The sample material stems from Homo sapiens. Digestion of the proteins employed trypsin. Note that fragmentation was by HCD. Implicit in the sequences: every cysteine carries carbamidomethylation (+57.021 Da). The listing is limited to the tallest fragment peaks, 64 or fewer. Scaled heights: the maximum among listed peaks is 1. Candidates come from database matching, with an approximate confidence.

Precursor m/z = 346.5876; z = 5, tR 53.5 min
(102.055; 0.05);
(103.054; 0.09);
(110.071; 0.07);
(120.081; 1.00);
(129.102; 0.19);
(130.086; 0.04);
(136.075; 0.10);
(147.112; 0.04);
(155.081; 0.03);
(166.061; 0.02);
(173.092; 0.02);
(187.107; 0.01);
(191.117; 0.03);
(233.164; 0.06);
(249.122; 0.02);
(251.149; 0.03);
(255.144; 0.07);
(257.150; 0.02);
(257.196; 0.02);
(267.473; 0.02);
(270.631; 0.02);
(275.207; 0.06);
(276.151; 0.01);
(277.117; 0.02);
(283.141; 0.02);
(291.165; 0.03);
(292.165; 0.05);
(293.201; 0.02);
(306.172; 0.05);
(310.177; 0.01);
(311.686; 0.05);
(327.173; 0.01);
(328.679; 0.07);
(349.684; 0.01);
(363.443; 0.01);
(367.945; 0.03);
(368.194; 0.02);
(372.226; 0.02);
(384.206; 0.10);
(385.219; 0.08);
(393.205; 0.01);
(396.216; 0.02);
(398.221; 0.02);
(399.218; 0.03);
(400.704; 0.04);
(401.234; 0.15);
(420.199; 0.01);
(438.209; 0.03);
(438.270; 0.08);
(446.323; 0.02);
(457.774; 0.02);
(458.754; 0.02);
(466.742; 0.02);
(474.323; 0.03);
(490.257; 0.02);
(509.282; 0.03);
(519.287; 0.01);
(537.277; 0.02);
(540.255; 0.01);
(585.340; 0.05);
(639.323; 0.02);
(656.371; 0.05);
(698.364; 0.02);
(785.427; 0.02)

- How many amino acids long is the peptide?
  Residues: 14.

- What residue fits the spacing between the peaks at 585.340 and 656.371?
  Observed difference: 71.031. Matching residue: alanine (A). Residue mass: 71.037.

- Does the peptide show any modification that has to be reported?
  No, none.

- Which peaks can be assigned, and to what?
  * 147.112 = y1+ +K
* 275.207 = y2+ +K
* 438.270 = y3+ +Y
* 585.340 = y4+ +F
* 656.371 = y5+ +A
* 785.427 = y6+ +E
* 466.742 = y7++ +F
* 490.257 = y12+++
* 398.221 = b3+ +FIH
* 698.364 = b6+ +GKD
* 349.684 = b6++
* 399.218 = b7++ +V
* 537.277 = b9++ +FE
* 129.102 = y1-H2O+
* 130.086 = y1-NH3+
* 257.196 = y2-H2O+
* 384.206 = y6-H2O++
* 233.164 = a2+
* 249.122 = int(FE-CO)
* 251.149 = int(IH)
* 277.117 = int(FE)
* 292.165 = int(YK)
* 438.209 = int(HGKD)
* 102.055 = Imm-E
* 110.071 = Imm-H
* 120.081 = Imm-F
* 136.075 = Imm-Y

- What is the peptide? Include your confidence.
  FIHGKDVFEAFYKK
Certainty: 0.99

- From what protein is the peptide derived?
  Cullin-4A (CUL4A, Q13619), residues 442 to 455.